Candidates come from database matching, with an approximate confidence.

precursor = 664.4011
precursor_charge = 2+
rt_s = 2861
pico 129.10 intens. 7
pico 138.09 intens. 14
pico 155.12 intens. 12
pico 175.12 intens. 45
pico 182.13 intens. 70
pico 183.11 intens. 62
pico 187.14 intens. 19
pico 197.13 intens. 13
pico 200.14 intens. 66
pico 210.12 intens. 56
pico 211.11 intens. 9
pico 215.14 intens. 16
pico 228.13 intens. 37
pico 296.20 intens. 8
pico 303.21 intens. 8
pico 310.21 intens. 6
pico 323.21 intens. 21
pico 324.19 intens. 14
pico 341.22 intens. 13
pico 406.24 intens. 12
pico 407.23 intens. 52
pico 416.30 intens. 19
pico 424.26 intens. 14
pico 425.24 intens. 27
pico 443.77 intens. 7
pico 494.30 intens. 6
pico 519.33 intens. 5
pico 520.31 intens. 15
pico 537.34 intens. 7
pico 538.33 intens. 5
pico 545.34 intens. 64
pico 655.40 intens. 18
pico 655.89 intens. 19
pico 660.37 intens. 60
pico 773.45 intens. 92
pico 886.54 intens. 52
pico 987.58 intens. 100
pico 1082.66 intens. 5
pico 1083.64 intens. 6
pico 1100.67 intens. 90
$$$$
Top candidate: QVITLLN(+0.98)ELKR
Certainty: 99%
PTMs: deamidation on N7
Elemental formula: C59H106N16O18
Theoretical neutral mass: 1326.7871 Da
Bond coverage: 9 of 10
Protein's organism: Homo sapiens
Residues whose order the peaks leave open: Q1-V2
Interpreted peaks:
987.58 → y8
773.45 → y6
1100.67 → y9
200.14 → a2
545.34 → y4
660.37 → y5
210.12 → b2-18
886.54 → y7
175.12 → y1
228.13 → b2
425.24 → b4-17
323.21 → b3-18
416.30 → y3
187.14 → int. IT-28
655.89 → p-17^2
655.40 → p-18^2
215.14 → int. IT
324.19 → b3-17
424.26 → b4-18
197.13 → int. IT-18
341.22 → b3
211.11 → b2-17
303.21 → y2
443.77 → y7^2
537.34 → b5-18
494.30 → y8^2
1083.64 → y9-17
1082.66 → y9-18

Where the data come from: The sample comes from Homo sapiens. Protease: trypsin. The method of fragmentation was HCD.